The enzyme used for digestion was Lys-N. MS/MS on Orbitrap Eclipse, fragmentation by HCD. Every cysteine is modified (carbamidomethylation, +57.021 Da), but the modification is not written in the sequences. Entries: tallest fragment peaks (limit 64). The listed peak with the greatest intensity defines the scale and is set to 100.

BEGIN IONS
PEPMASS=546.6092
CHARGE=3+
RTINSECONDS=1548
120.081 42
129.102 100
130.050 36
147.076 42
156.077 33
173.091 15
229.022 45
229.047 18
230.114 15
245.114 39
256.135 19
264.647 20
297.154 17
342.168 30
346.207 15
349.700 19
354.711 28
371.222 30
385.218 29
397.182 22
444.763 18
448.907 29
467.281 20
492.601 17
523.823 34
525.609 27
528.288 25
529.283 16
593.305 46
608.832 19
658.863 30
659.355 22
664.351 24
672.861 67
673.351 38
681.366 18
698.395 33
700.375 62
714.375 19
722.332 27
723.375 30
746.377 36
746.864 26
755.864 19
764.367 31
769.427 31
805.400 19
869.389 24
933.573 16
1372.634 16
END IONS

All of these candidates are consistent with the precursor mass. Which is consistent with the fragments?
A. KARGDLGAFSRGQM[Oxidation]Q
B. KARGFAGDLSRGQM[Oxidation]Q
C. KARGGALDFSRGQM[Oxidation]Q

A

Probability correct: 99%
Ion assignments: {"120.081": "imm(F)", "130.050": "y(1)-NH3", "147.076": "y(1)", "230.114": "y(2)-CH4SO", "256.135": "b(5)-NH3(2+)", "264.647": "b(5)(2+)", "349.700": "b(7)(2+)", "385.218": "b(8)(2+)", "528.288": "b(5)", "608.832": "b(12)(2+)", "664.351": "b(13)-NH3(2+)", "672.861": "b(13)(2+)", "681.366": "b(7)-NH3", "698.395": "b(7)", "722.332": "y(6)", "746.377": "b(14)(2+)", "769.427": "b(8)", "869.389": "y(7)"}